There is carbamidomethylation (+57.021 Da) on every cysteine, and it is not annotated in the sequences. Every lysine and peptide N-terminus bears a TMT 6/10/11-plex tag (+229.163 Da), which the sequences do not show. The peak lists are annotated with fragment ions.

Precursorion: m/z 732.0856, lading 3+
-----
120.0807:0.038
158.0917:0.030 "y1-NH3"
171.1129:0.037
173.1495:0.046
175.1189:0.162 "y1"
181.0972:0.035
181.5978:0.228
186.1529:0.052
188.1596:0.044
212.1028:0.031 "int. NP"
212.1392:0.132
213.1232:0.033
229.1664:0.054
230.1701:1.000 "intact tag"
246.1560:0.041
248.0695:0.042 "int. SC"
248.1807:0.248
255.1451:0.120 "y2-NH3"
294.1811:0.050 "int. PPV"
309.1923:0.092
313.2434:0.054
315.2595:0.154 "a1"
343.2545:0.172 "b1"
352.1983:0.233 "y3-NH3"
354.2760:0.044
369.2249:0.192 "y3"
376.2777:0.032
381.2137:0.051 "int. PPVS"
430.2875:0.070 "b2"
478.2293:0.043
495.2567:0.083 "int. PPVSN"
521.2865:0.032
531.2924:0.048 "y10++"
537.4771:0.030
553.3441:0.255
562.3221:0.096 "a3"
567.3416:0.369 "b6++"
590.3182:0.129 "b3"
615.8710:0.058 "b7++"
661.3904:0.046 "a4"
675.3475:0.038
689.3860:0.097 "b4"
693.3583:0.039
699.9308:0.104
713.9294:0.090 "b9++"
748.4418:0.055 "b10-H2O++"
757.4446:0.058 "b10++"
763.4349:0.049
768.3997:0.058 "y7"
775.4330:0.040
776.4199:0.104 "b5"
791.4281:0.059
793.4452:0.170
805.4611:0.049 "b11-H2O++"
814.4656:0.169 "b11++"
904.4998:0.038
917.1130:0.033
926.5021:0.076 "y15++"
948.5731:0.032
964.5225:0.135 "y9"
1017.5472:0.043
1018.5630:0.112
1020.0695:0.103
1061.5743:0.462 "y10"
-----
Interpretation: ISCVSKPPVSNPTPPR (confident, 99%)
PTMs: only the fixed ones
Molecular formula: C91[13C]8H166N24[15N]2O27S
Calculated mass: 2193.2346 Da
Precursor mass error: +0.2 ppm
Share of listed intensity explained: 65%
From protein: mitogen-activated protein kinase kinase (Map2k3, F7EXM7)
Measured neutral mass: 2193.235 Da

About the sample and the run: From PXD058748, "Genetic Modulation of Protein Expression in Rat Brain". The sample under study is from Rattus norvegicus. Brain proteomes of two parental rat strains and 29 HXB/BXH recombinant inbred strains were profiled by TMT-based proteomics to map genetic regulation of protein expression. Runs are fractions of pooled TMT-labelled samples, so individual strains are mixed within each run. Recorded for this sample: material: whole brain. The digestion used trypsin. Instrument used: Orbitrap Fusion. Fragmentation used: HCD.